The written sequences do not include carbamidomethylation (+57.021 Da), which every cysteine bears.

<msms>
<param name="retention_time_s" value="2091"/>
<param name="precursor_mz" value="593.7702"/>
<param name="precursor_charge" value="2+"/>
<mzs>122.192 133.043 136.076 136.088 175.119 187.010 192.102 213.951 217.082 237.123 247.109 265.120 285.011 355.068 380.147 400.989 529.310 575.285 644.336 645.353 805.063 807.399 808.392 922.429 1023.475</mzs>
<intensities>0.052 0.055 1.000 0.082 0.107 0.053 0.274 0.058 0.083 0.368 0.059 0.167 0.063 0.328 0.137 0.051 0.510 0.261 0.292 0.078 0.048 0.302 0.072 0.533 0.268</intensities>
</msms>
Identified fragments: 136.076 = imm. Y, 922.429 = y8, 529.310 = y5, 237.123 = a2, 807.399 = y7, 644.336 = y6, 1023.475 = y9, 265.120 = b2, 380.147 = b3, 175.119 = y1, 217.082 = internal-TD, 247.109 = b2-H2O
Best hit: YTDYDGPSIR [0.99]
Theoretical neutral mass: 1185.5302 Da; Intensity explained: 72%; Cleavages seen: 6 of 9; Protein: Fucose-specific lectin (fleA, Q2UNX8); Species: Aspergillus oryzae; Observed mass: 1185.526 Da; Residues the ladder does not order: G6-I9

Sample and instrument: The study's record names Lathyrus oleraceus and Aspergillus oryzae RIB40. Recorded for this sample: material: aqueous extract of colonized pea; time: 7 days; medium: whole yellow pea (solid-state fermentation). For digestion, trypsin was used. Measurements were performed with Orbitrap Exploris 480 as the instrument.